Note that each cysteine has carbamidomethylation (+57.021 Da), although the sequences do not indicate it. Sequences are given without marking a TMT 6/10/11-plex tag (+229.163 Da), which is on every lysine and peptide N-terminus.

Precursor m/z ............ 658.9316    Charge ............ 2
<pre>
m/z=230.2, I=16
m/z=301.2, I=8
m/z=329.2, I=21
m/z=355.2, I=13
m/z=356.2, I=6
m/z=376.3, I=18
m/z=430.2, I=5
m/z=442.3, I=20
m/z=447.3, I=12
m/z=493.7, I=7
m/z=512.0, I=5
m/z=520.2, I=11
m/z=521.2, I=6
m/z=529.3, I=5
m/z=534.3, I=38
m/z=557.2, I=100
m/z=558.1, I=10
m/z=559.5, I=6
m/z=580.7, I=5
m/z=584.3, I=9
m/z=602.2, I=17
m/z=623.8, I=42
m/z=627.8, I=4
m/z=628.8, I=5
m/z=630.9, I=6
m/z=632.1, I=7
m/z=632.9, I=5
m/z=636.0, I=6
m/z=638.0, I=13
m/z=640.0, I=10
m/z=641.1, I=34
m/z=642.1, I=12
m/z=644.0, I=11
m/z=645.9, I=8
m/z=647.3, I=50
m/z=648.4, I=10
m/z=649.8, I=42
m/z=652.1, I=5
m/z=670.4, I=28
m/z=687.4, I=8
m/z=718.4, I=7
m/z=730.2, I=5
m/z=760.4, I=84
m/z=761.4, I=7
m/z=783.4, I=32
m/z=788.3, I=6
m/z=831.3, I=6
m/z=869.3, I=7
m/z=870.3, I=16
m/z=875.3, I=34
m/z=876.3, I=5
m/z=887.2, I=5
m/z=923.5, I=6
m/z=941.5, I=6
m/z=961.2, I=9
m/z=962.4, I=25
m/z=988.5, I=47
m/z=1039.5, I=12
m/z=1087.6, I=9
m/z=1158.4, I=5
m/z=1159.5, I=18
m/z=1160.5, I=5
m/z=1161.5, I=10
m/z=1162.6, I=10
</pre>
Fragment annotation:
* 376.3 = y1 +K
* 447.3 = y2 +A
* 534.3 = y3 +S
* 647.3 = y4 +I
* 760.4 = y5 +I
* 875.3 = y6 +D
* 988.5 = y7 +I
* 329.2 = b1 +V
* 442.3 = b2 +I
* 557.2 = b3 +D
* 670.4 = b4 +I
* 783.4 = b5 +I
* 870.3 = b6 +S
* 941.5 = b7 +A
* 430.2 = y2-17
* 923.5 = b7-18
* 301.2 = a1
* 529.3 = a3
* 649.8 = precursor-18^2
* 558.1 = b3 isotope
* 648.4 = y4 isotope
* 761.4 = y5 isotope
* 876.3 = y6 isotope
Sequences that fit:
1. VIDIISAK | very strong, 99%
Modified residues: only the fixed ones; Theoretical neutral mass: 1315.8481 Da; Precursor mass error: +0.4 ppm; Share of listed intensity explained: 59%; Source protein: Thyroid hormone receptor interactor 11 (Trip11, B2RY51); Order taken from the database: none

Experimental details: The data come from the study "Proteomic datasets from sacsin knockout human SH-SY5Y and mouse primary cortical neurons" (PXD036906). The sample under study is from Mus musculus. Enzymatic digestion was performed using trypsin. MS/MS fragmentation: CID. Low-resolution MS/MS; allow 0.5 m/z on fragment masses.